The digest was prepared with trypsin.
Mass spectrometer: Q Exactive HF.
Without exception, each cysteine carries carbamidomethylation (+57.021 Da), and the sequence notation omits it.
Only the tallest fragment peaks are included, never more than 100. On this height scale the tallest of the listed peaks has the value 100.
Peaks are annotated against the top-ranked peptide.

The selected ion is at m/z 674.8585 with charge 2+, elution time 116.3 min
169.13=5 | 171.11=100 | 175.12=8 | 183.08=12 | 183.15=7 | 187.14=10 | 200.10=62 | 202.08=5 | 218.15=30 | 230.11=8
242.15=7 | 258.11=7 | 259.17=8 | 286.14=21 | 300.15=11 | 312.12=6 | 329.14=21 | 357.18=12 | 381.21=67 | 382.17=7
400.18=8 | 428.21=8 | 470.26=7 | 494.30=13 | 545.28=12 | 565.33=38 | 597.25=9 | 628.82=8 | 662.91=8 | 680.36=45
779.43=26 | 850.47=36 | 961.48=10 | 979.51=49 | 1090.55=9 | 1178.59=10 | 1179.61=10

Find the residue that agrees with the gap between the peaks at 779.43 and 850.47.
The peaks are 71.04 apart, matching alanine (A) with residue mass 71.04.

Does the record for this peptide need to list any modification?
No, nothing to report.

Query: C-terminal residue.
Lysine, i.e. K.

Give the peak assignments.
171.11: b2+ | 200.10: AQ internal | 218.15: y2+ | 230.11: QE-CO internal | 242.15: b3+ | 258.11: QE internal | 286.14: AVD internal | 300.15: EAV internal | 329.14: AQE internal | 357.18: AVDA internal | 381.21: y3+ | 400.18: AQEA internal | 494.30: y4+ | 545.28: y10-H2O++ | 565.33: y5+ | 680.36: y6+ | 779.43: y7+ | 850.47: y8+ | 979.51: y9+ | 1090.55: y10-NH3+ | 1178.59: y11+ | 1179.61: y11+ 13C

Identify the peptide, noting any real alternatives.
AVAQEAVDAIYAK [99%]